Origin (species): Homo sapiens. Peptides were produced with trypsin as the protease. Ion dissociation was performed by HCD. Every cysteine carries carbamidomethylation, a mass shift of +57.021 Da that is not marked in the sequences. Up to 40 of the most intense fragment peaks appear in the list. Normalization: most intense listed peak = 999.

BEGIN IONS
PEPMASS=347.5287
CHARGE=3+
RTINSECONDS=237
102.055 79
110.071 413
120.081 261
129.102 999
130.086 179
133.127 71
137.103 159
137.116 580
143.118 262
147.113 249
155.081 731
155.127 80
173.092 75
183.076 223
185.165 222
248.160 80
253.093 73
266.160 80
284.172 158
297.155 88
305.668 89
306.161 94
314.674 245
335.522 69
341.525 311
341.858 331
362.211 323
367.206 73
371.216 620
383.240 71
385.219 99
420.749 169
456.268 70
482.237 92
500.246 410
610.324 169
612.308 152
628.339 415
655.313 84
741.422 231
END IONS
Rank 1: EAVLKDHTK
Probability: 0.99
Formula: C45H77N13O15
Calculated monoisotopic mass: 1039.5662 Da
Matched intensity: 67%
Backbone bonds with an ion: 8 of 8
Taxon: Homo sapiens
Neutral mass: 1039.564 Da
Interpreted peaks:
- a1, 102.055
- imm H, 110.071
- y1-18, 129.102
- y1-17, 130.086
- y1, 147.113
- a2, 173.092
- b2-18, 183.076
- y2, 248.160
- internal-DH, 253.093
- y5-18(2+), 305.668
- y5-17(2+), 306.161
- y5(2+), 314.674
- p-18(3+), 341.525
- p-18(3+) 13C, 341.858
- y6-18(2+), 362.211
- y3-18, 367.206
- y6(2+), 371.216
- y3, 385.219
- y7(2+), 420.749
- y8(2+), 456.268
- y4-18, 482.237
- y4, 500.246
- y5-18, 610.324
- y5, 628.339
- y6, 741.422